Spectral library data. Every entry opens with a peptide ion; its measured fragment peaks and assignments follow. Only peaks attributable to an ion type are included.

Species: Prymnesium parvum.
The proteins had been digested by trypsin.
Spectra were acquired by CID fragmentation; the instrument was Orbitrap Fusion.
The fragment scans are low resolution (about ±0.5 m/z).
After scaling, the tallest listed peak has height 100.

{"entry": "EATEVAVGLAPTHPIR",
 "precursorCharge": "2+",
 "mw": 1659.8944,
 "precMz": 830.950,
 "ms2": [[720.45,100,"y6"],[961.58,81,"y9"],[791.45,65,"y7"],[821.94,45,"p-H2O++"],[1060.67,30,"y10"],[721.48,29,"y6 isotope"],[601.23,22,"b6"],[941.50,21,"b10"],[385.26,20,"y3"],[904.54,19,"y8"],[792.43,16,"y7 isotope"],[1131.57,16,"y11"],[682.32,16,"b7-H2O"],[870.47,16,"b9"],[1276.62,15,"b13"],[583.24,14,"b6-H2O"],[1061.67,14,"y10 isotope"],[923.50,14,"b10-H2O"],[757.31,13,"b8"],[700.32,12,"b7"],[512.30,10,"b5-H2O"],[852.42,10,"b9-H2O"],[413.09,9,"b4-H2O"],[739.40,7,"b8-H2O"],[672.32,6,"a7"],[502.28,6,"a5"],[522.37,6,"y4"],[842.43,6,"a9"],[566.26,6,"y11++"],[386.28,5,"y3 isotope"],[1230.82,5,"y12"],[905.56,5,"y8 isotope"],[530.24,5,"b5"]]}
P(correct): 0.99

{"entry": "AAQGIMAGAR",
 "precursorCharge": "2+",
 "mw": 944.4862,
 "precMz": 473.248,
 "ms2": [[505.30,100,"y5"],[675.40,91,"y7"],[402.20,83,"y8++"],[441.21,58,"b5"],[303.22,45,"y3"],[374.23,43,"y4"],[464.26,36,"p-H2O++"],[643.33,28,"b7"],[572.30,25,"b6"],[271.18,21,"b3"],[618.37,17,"y6"],[413.26,15,"a5"],[328.14,13,"b4"],[803.46,9,"y8"],[424.25,9,"b5-NH3"],[246.13,8,"y2"],[175.16,7,"y1"],[771.36,6,"b9"],[700.41,5,"b8"],[437.73,5,"y9++"],[143.14,5,"b2"],[555.31,4,"b6-NH3"],[285.14,2,"y3-H2O"],[626.28,2,"b7-NH3"],[243.16,2,"a3"]]}
P(correct): 0.99

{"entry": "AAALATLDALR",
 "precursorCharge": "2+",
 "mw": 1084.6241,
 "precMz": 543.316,
 "ms2": [[534.27,100,"p-H2O++"],[688.45,73,"y6"],[759.49,72,"y7"],[474.27,52,"y4"],[398.25,44,"b5"],[587.40,31,"y5"],[327.25,27,"b4"],[612.35,19,"b7"],[472.22,19,"y9++"],[594.33,19,"b7-H2O"],[499.28,16,"b6"],[299.21,16,"a4"],[214.09,16,"b3"],[911.49,15,"b10"],[288.27,13,"y2"],[359.20,11,"y3"],[798.55,9,"b9"],[943.55,9,"y9"],[872.54,9,"y8"],[175.21,8,"y1"],[727.42,8,"b8"],[481.32,7,"b6-H2O"],[741.43,4,"y7-H2O"],[893.62,4,"b10-H2O"],[780.50,3,"b9-H2O"]]}
P(correct): 0.99

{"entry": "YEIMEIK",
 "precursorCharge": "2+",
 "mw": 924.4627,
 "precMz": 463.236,
 "ms2": [[633.37,100,"y5"],[293.15,72,"b2"],[265.14,36,"a2"],[634.36,35,"y5 isotope"],[260.15,19,"y2"],[520.25,19,"y4"],[454.19,10,"p-H2O++"],[406.24,8,"b3"],[666.25,6,"b5"],[521.30,6,"y4 isotope"],[147.10,4,"y1"],[779.40,3,"b6"],[389.28,3,"y3"],[407.17,3,"b3 isotope"]]}
P(correct): 0.99